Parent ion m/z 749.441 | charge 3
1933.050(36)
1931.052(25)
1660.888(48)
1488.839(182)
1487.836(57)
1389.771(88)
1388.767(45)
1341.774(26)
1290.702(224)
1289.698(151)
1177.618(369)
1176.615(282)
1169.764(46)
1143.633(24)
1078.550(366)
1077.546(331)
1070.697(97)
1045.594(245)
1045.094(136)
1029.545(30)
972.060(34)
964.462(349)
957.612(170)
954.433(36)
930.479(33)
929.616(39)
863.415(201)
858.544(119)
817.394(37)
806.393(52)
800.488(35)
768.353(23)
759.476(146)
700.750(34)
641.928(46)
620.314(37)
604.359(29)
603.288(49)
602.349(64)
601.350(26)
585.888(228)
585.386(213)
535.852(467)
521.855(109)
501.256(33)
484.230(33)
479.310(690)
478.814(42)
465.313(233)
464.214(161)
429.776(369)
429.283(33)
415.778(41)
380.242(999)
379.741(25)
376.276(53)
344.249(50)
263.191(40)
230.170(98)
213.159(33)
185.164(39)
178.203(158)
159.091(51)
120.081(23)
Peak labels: [(464.214, "y5"), (620.314, "y6"), (806.393, "y7"), (863.415, "y8"), (964.462, "y9"), (1077.546, "y10"), (1176.615, "y11"), (1289.698, "y12"), (1388.767, "y13"), (1487.836, "y14"), (759.476, "b3"), (380.242, "b3²⁺"), (858.544, "b4"), (429.776, "b4²⁺"), (957.612, "b5"), (479.310, "b5²⁺"), (1070.697, "b6"), (535.852, "b6²⁺"), (1169.764, "b7"), (585.386, "b7²⁺"), (641.928, "b8²⁺"), (603.288, "y6-NH3"), (929.616, "a5"), (185.164, "int(VI-CO)"), (213.159, "int(VI)"), (501.256, "int(TGWR)"), (120.081, "immonium F"), (159.091, "immonium W"), (230.170, "cleaved tag"), (585.888, "b7²⁺ isotope"), (1078.550, "y10 isotope"), (1177.618, "y11 isotope"), (1290.702, "y12 isotope")]
Proposed peptides:
1. [+229.1629]-K[+229.1629]GDVVIVLTGWRPGSGF [very strong]
Share of listed intensity explained: 77%
Backbone bonds with an ion: 10 of 16
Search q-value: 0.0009
From protein: Pyruvate kinase PKM (Pkm, P52480)
Position in protein: 505-521
Taxon: Mus musculus
Measured neutral mass: 2245.301 Da
Peptide ends: one end was not made by the enzyme

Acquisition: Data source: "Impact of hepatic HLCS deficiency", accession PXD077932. The sample is from Mus musculus. Recorded for this sample: run type: fraction series; material: liver; genotype: Hlcs floxed; time: 24 h fasted; tmt mix: eGFP-injected control and iCre-injected Hlcs liver knockout; fraction: 24. Digestion enzyme: trypsin. The peptide ions were fragmented by HCD; the mass spectrometer was Orbitrap Fusion Lumos.